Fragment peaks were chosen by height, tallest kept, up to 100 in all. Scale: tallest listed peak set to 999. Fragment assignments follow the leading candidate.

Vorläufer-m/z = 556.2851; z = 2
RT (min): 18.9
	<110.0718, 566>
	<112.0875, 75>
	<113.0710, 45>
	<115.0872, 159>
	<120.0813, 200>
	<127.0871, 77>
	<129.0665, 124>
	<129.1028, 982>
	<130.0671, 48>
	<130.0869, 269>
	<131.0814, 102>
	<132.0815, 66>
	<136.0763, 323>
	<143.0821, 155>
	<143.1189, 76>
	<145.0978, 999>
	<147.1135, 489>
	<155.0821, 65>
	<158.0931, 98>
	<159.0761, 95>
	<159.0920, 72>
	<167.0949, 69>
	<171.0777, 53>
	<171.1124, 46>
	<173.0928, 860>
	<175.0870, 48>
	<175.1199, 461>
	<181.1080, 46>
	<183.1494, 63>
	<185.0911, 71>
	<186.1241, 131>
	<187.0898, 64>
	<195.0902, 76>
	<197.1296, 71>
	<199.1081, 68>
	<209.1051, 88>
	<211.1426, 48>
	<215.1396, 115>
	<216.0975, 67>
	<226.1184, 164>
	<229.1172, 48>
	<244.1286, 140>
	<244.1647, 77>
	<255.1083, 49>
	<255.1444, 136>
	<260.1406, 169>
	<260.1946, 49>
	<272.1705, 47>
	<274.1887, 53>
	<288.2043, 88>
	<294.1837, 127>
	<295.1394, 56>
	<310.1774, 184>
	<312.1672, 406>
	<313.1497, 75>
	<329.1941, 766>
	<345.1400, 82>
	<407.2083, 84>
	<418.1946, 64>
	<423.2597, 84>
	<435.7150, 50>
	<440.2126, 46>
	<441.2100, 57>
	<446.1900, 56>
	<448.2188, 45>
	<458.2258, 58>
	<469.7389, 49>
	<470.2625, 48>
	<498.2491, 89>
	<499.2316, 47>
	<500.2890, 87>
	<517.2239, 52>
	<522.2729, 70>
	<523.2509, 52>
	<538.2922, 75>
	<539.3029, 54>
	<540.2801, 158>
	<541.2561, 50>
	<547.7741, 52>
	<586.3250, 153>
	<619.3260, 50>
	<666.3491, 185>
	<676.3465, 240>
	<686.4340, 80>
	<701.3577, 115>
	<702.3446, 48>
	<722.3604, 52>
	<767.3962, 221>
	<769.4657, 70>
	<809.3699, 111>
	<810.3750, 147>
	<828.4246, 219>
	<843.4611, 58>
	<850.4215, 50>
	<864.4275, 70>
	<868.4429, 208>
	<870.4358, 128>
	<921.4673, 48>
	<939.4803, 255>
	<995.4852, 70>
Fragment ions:
y1-H2O: 129.1028
y1-NH3: 130.0869
immonium Y: 136.0763
a2: 145.0978
y1: 147.1135
b2-H2O: 155.0821
b2: 173.0928
b3-H2O: 226.1184
b3: 244.1286
y2: 310.1774
int TGAD: 345.1400
y3: 423.2597
y4: 538.2922
parent-NH3(2+): 547.7741
y6: 666.3491
y7: 767.3962
y8: 868.4429
y9-H2O: 921.4673
y9: 939.4803
Proposed peptide: TAATTGADIYK
Assignment confidence: 99%
Runners-up: none found
Modified residues: none; Elemental formula: C48H78N12O18; Mass error: -0.1 ppm; Intensity explained: 40%; Bond coverage: 8 of 10; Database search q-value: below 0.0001; Precursor neutral mass: 1110.556 Da; Order not fixed by the main ion series: T1-A2, G6-A7

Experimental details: Proteins were digested with trypsin. Fragmentation was carried out by HCD.